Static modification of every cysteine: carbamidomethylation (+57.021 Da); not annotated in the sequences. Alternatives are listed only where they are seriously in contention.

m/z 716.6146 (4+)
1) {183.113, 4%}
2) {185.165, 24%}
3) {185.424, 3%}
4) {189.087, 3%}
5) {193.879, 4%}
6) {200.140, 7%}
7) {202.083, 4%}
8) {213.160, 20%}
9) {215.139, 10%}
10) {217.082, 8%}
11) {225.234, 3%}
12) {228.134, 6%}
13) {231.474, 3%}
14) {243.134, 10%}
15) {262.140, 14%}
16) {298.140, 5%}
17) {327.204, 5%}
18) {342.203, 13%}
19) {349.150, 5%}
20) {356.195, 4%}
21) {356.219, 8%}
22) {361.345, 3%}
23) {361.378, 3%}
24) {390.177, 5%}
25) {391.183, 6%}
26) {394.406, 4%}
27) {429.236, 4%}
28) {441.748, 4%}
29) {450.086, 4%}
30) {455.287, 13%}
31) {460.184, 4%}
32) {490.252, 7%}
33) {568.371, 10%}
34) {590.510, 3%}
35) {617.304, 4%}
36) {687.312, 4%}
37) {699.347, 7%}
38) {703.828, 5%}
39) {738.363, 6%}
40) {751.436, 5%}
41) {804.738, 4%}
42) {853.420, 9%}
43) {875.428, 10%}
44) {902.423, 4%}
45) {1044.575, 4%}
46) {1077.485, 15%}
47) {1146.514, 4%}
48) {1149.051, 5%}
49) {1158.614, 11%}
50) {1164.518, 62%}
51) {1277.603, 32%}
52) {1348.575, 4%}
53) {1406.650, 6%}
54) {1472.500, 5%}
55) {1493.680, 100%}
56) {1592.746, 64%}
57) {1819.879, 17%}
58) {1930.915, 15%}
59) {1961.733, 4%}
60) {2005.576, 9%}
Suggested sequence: VLELLSNFQNLVSEISSDHTFVEDK (0.99)
Formula: C127H199N31O44; Theoretical neutral mass: 2862.4287 Da; Cleavages seen: 17 of 24; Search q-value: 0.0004; From protein: Coatomer subunit delta (RET2, P43621); Species: Saccharomyces cerevisiae
Fragment ions: 262.140 is y2, 391.183 is y3, 490.252 is y4, 738.363 is y6, 875.428 is y7, 1077.485 is y9, 1164.518 is y10, 1277.603 is y11, 1406.650 is y12, 703.828 is y12 2+, 1493.680 is y13, 1592.746 is y14, 853.420 is y15 2+, 1819.879 is y16, 213.160 is b2, 342.203 is b3, 455.287 is b4, 568.371 is b5, 1044.575 is b9, 1158.614 is b10, 1146.514 is y10-H2O, 1930.915 is y17-NH3, 751.436 is b7-H2O, 185.165 is a2, 189.087 is internal-SE-CO, 200.140 is internal-NL-CO, 202.083 is internal-SN, 215.139 is internal-LE-CO, 217.082 is internal-SE, 228.134 is internal-NL, 243.134 is internal-LE, 327.204 is internal-NLV, 349.150 is internal-SNF, 356.195 is internal-QNL, 356.219 is internal-LEL, 390.177 is internal-NFQ, 429.236 is internal-LVSE

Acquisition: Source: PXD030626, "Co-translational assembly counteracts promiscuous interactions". Sample origin: Saccharomyces cerevisiae. Proteins were subjected to digestion with trypsin. The experiment used Orbitrap Fusion Lumos as its mass spectrometer. Fragment m/z values are singly charged equivalents where a charge could be assigned, and as recorded otherwise.